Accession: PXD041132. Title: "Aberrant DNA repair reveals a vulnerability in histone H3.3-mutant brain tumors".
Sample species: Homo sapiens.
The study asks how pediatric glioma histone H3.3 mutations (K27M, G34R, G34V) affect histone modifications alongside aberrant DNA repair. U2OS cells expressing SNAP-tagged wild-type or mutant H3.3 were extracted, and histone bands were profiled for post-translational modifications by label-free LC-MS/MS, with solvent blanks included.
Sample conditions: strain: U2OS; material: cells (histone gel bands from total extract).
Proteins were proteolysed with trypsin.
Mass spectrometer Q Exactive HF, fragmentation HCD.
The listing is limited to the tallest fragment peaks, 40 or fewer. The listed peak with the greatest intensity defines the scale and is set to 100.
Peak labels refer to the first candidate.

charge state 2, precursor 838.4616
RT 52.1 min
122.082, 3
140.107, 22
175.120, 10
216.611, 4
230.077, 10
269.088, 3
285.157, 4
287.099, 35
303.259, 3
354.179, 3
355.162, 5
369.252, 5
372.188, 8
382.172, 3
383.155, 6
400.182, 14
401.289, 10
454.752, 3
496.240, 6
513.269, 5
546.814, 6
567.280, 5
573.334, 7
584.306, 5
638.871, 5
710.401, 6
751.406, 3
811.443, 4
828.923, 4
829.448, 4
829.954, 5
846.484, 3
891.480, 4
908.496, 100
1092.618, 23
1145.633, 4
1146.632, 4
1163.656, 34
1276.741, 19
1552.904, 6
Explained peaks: 175.120 -> y1 +R; 401.289 -> y3 +II; 573.334 -> y5 +GD; 710.401 -> y6 +H; 811.443 -> y7 +T; 908.496 -> y8 +P; 454.752 -> y8++; 1092.618 -> y9 +K(prop); 546.814 -> y9++; 1163.656 -> y10 +A; 1276.741 -> y11 +L; 638.871 -> y11++; 230.077 -> b2 +DN; 287.099 -> b3 +G; 400.182 -> b4 +L; 513.269 -> b5 +L; 584.306 -> b6 +A; 751.406 -> b14++; 1146.632 -> y10-NH3; 269.088 -> b3-H2O; 382.172 -> b4-H2O; 383.155 -> b4-NH3; 496.240 -> b5-NH3; 567.280 -> b6-NH3; 372.188 -> a4; 829.954 -> parent-NH3++; 285.157 -> NGL internal; 369.252 -> LAK(prop) internal
Rank 1: DNGLLAK(prop)PTHGDIIR (probable, 90%)
Modifications: propionylation on K7; Chemical formula: C73H122N22O23; Share of listed intensity explained: 85%; Source protein: Ornithine aminotransferase, mitochondrial (OAT, P04181); Residues: 399-413; Neutral mass: 1674.909 Da; Residues the ladder does not order: D1-N2, G11-D12